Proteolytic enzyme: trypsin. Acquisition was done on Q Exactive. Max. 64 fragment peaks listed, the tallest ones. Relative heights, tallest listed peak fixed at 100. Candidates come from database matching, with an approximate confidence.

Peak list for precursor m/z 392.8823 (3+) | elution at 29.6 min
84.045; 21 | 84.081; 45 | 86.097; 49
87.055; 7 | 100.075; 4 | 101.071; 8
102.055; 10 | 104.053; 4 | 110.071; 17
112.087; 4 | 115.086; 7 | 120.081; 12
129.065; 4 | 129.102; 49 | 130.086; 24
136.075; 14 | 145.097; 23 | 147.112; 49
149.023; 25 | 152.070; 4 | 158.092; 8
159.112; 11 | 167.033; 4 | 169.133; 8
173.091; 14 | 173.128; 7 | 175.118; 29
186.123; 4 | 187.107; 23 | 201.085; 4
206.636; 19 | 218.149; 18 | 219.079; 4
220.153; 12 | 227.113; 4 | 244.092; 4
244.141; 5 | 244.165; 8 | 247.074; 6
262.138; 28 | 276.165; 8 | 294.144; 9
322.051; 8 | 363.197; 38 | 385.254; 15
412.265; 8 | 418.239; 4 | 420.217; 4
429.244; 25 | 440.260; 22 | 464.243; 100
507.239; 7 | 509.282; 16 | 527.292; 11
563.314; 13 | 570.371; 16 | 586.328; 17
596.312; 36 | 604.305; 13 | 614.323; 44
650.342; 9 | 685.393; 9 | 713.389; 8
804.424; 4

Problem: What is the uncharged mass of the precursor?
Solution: By the relation M = (m/z − 1.00728) × 3, M is 1175.625 Da.

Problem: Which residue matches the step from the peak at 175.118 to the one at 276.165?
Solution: The residue mass of threonine (T) is 101.048, which matches the gap of 101.047.

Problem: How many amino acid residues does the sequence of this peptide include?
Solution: Peptide length = 11 residues.

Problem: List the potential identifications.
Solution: SRPVSSVTSTR (firm)

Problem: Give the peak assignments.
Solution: imm. R-NH3 112.087; y1-NH3 158.092; y1 175.118; b2-NH3 227.113; b2 244.141; y2 276.165; y3 363.197; a4 412.265; b4 440.260; y4 464.243; b5-H2O 509.282; b5 527.292; y5 563.314; a6 586.328; b6-H2O 596.312; b6 614.323; y6 650.342; a7 685.393; b7 713.389

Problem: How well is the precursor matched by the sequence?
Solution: m/z (calc) = 392.8826; error = -0.7 ppm.

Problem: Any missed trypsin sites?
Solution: The peptide contains none.